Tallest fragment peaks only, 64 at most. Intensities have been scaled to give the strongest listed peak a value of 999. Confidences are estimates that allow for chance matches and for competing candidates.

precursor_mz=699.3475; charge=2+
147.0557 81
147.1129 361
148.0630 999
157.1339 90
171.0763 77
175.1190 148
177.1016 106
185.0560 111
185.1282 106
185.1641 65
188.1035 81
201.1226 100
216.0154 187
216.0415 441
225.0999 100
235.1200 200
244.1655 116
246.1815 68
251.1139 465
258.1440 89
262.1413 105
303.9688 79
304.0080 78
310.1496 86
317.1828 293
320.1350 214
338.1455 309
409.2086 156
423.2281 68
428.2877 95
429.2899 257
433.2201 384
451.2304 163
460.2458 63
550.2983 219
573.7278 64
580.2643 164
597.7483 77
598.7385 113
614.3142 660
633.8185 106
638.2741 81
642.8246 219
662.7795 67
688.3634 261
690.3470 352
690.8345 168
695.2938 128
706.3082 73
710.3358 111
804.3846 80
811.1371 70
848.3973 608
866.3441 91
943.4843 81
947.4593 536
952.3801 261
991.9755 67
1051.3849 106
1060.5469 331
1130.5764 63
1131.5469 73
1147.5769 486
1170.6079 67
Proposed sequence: [Acetyl]-AHSLVC[Carbamidomethyl]PETVSR
Match probability: 0.99
Mods: acetylation on the N-terminus and carbamidomethylation on C6; Chemical formula: C58H96N18O20S; Intensity explained: 44%; Cleavages seen: 7 of 11; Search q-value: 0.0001; Neutral mass: 1396.680 Da
Explained peaks:
  848.3973 y7
  947.4593 y8
  1147.5769 y10
  251.1139 b2
  433.2201 b4-H2O
  690.3470 p-H2O++
  1060.5469 y9
  338.1455 b3
  688.3634 y6
  642.8246 y11++
  550.2983 b5
  320.1350 b3-H2O
  690.8345 p-NH3++
  451.2304 b4
  175.1190 y1
  710.3358 b6
  633.8185 y11-H2O++
  201.1226 SL internal
  225.0999 HS internal
  310.1496 a3

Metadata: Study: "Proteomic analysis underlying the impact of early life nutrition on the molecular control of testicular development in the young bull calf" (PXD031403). Sample from Bos taurus. Experimental condition: material: testes parenchyma. Digestion: trypsin. Instrument: Q Exactive (fragmentation by HCD).